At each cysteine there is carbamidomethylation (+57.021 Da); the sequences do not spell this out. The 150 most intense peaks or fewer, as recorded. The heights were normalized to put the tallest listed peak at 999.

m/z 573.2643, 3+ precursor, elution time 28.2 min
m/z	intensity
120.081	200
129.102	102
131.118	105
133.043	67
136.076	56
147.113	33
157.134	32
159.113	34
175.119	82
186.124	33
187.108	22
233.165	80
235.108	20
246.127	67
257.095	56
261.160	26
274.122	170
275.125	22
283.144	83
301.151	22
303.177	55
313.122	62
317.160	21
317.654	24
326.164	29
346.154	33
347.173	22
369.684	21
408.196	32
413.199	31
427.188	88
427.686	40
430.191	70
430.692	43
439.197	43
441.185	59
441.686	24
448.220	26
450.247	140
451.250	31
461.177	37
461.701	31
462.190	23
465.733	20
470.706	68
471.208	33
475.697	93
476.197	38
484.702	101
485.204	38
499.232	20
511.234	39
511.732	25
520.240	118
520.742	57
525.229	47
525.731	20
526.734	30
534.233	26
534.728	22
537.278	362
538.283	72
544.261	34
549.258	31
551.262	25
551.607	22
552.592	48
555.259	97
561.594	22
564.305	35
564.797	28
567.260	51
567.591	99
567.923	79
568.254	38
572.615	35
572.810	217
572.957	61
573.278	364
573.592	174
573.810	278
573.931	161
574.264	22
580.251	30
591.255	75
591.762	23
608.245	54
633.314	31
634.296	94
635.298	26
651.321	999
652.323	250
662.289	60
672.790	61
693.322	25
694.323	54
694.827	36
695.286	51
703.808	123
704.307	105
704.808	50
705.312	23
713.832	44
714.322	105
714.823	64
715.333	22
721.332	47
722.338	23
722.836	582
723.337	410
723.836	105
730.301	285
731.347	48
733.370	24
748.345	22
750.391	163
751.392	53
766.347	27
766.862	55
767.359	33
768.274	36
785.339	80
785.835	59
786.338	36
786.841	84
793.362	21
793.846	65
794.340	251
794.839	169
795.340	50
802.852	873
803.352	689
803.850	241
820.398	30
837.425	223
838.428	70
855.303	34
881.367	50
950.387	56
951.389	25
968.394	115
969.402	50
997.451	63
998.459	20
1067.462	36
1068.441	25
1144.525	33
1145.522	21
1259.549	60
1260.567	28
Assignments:
- F immonium, 120.081
- C(cam) immonium, 133.043
- int SV-CO, 159.113
- y1, 175.119
- int GK, 186.124
- int SV, 187.108
- int SF, 235.108
- a2, 246.127
- b2, 274.122
- b2 isotope, 275.125
- int GKD, 301.151
- y2, 303.177
- y5-H2O++, 317.160
- y5-NH3++, 317.654
- y5++, 326.164
- int CGK, 346.154
- b7++, 441.185
- b7++ isotope, 441.686
- int GKDF, 448.220
- y3, 450.247
- y3 isotope, 451.250
- b8-H2O++, 475.697
- b8-H2O++ isotope, 476.197
- b8++, 484.702
- b8++ isotope, 485.204
- y8++, 499.232
- b9-H2O++, 525.229
- b9-H2O++ isotope, 525.731
- b9++, 534.233
- y4, 537.278
- y4 isotope, 538.283
- precursor-H2O+++, 567.260
- precursor-NH3+++, 567.591
- precursor-NH3+++ isotope, 567.923
- precursor-NH3+++ 2nd isotope, 568.254
- b10++, 591.255
- b10++ isotope, 591.762
- y5-H2O, 633.314
- y5-NH3, 634.296
- y5-NH3 isotope, 635.298
- y5, 651.321
- y5 isotope, 652.323
- y11++, 694.323
- y11++ isotope, 694.827
- y12-H2O++, 713.832
- y12-NH3++, 714.322
- y12-NH3++ isotope, 714.823
- b6, 721.332
- b6 isotope, 722.338
- y12++, 722.836
- y12++ isotope, 723.337
- y12++ 2nd isotope, 723.836
- y6-NH3, 733.370
- y6, 750.391
- y6 isotope, 751.392
- y13-H2O++, 793.846
- y13-NH3++, 794.340
- y13-NH3++ isotope, 794.839
- y13-NH3++ 2nd isotope, 795.340
- y13++, 802.852
- y13++ isotope, 803.352
- y13++ 2nd isotope, 803.850
- y7-NH3, 820.398
- y7, 837.425
- y7 isotope, 838.428
- b7, 881.367
- b8-H2O, 950.387
- b8-H2O isotope, 951.389
- b8, 968.394
- b8 isotope, 969.402
- y8, 997.451
- y8 isotope, 998.459
- b9, 1067.462
- y9, 1144.525
- y9 isotope, 1145.522
- y10, 1259.549
Top hit: ICGKDFCSVNSFQR - 99%
Mods: only the fixed ones; Chemical formula: C72H112N22O23S2; Precursor mass error: -0.1 ppm; Intensity explained: 65%; Backbone bonds with an ion: 13 of 13

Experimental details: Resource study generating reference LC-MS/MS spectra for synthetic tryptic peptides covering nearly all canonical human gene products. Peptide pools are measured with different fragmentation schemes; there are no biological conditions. Fragmentation | HCD. The sample consists of synthetic peptides.